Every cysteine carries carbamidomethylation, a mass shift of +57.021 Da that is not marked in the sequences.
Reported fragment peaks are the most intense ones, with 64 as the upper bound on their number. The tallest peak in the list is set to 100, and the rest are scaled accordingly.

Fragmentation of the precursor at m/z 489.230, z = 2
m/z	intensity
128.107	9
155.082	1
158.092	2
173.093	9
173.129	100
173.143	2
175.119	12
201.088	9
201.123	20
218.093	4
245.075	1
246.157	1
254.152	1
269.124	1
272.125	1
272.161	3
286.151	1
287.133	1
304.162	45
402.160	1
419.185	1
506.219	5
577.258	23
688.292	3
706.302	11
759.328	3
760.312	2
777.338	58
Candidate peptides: {"SIAEASDER": "99%"}
Modified residues: none | Molecular formula: C38H64N12O18 | Calculated monoisotopic mass: 976.4462 Da | Share of listed intensity explained: 94% | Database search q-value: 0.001 | From protein: Major urinary protein 21 (Mup21, Q80YX8) | Location: 40-48 | Organism: Mus musculus | Termini: one end was not made by the enzyme | Order not fixed by the main ion series: S1-I2
Matched peaks:
128.107	9	unknown
155.082	1	unknown
158.092	2	y1-NH3
173.093	9	int. AE-CO
173.129	100	a2
173.143	2	unknown
175.119	12	y1
201.088	9	int. AE
201.123	20	b2
218.093	4	unknown
245.075	1	int. DE
246.157	1	unknown
254.152	1	b3-H2O
269.124	1	unknown
272.125	1	int. AEA
272.161	3	b3
286.151	1	y2-H2O
287.133	1	y2-NH3
304.162	45	y2
402.160	1	y3-NH3
419.185	1	y3
506.219	5	y4
577.258	23	y5
688.292	3	y6-H2O
706.302	11	y6
759.328	3	y7-H2O
760.312	2	y7-NH3
777.338	58	y7

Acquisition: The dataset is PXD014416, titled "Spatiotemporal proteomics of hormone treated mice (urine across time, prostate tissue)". The sample was taken from Mus musculus. Digestion protease: trypsin. Fragmentation: HCD; instrument: Q Exactive.